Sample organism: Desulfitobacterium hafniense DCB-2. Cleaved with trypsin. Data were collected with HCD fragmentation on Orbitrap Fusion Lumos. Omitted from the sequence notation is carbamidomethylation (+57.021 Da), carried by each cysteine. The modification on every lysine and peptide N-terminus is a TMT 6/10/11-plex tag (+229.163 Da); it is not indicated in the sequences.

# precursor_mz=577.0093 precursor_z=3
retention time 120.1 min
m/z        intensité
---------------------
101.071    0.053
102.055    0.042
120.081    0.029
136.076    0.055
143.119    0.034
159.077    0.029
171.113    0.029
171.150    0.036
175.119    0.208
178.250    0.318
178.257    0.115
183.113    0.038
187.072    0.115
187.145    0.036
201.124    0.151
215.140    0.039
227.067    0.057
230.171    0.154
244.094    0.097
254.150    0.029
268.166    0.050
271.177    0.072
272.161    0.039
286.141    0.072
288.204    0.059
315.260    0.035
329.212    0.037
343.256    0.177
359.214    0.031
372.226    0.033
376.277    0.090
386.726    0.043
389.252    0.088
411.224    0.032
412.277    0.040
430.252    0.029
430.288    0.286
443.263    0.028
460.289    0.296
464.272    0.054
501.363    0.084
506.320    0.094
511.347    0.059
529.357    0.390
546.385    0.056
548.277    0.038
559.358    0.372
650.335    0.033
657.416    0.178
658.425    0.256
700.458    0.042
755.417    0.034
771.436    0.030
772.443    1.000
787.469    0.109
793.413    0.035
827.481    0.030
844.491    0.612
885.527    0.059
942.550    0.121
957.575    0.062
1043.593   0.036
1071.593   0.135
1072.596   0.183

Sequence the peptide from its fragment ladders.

Converting the precursor at m/z 577.0093 (3+) to neutral mass gives 1728.006 Da.

For the y series, read from the C-terminus and start from water plus a proton (19.018):
y1 175.119: +156.101 = R
y2 288.204: +113.085 = L/I
y3 389.252: +101.048 = T
y4 460.289: +71.037 = A
y5 559.358: +99.069 = V
y6 658.425: +99.067 = V
y7 787.469: +129.044 = E
y8 844.491: +57.022 = G
y9 957.575: +113.084 = L/I
y10 1072.596: +115.021 = D
Taking the last y ion from MH+ leaves 656.42 = residues not identified by this step

Stepping through the b ions from the N-terminus, beginning from a proton (1.007):
b1 343.256: +342.249 = L/I with the terminal +229.16
b2 430.288: +87.032 = S
b3 529.357: +99.069 = V
b4 657.416: +128.059 = Q
b5 772.443: +115.027 = D
b6 885.527: +113.084 = L/I
b7 942.550: +57.023 = G
b8 1071.593: +129.043 = E

The peptide comes out as LSVQDIGEVVATLR, calculated mass 1727.998 Da. The ladders do not distinguish L from I.

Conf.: 99%
Peak assignments: 772.443 b5, 844.491 y8, 529.357 b3, 559.358 y5, 460.289 y4, 430.288 b2, 658.425 y6, 175.119 y1, 1072.596 y10, 657.416 b4, 343.256 b1, 230.171 intact tag, 1071.593 b8, 942.550 b7, 187.072 internal-GE, 787.469 y7, 244.094 internal-QD, 389.252 y3, 501.363 a3, 271.177 y2-17, 286.141 internal-DIG, 957.575 y9, 288.204 y2, 885.527 b6, 511.347 b3-18, 101.071 imm Q, 102.055 imm E, 412.277 b2-18, 215.140 internal-TL, 272.161 internal-VAT, 187.145 internal-TL-28, 1043.593 a8, 315.260 a1, 143.119 internal-IG-28, 755.417 b5-17, 372.226 y3-17, 171.113 internal-IG, 254.150 internal-VAT-18, 159.077 internal-GE-28, 443.263 y4-17